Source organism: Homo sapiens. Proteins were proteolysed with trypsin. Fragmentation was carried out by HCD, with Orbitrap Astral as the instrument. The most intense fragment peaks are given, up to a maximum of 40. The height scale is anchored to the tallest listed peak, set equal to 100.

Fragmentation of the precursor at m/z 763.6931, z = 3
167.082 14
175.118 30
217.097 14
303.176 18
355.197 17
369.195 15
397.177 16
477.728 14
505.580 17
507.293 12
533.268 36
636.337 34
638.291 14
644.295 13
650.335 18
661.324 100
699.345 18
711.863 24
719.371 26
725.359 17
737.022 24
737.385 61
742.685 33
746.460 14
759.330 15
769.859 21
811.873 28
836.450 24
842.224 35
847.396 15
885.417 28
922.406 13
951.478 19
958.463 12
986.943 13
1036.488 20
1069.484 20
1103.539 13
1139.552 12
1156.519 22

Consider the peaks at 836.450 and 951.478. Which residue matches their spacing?
Between the peaks lies a gap of 115.028, matching aspartate (D), for which the residue mass is 115.027.

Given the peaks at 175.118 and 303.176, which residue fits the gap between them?
The difference is 128.058, which corresponds to glutamine (Q), residue mass 128.059.

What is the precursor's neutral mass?
A neutral mass of 2288.057 Da follows from (m/z − 1.00728) × 3.

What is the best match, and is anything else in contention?
(+304.21)-MAETVDTSEM(+15.99)VNGATEQR
ID confidence: 0.99

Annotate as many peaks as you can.
661.324 y6; 737.385 b4; 533.268 y4; 636.337 b3; 175.118 y1; 719.371 b4-H2O; 836.450 b5; 951.478 b6; 303.176 y2; 644.295 y6-NH3; 507.293 b2; 1139.552 b8

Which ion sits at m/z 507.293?
m/z: 507.293 | Ion: b2 | Description: the first 2 residues (MA), charge 1+

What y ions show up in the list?
y1, y2, y4 and y6.

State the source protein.
Spectrin beta chain, non-erythrocytic 1 (SPTBN1, Q01082), residues 2141 to 2158.

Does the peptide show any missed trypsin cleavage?
Zero.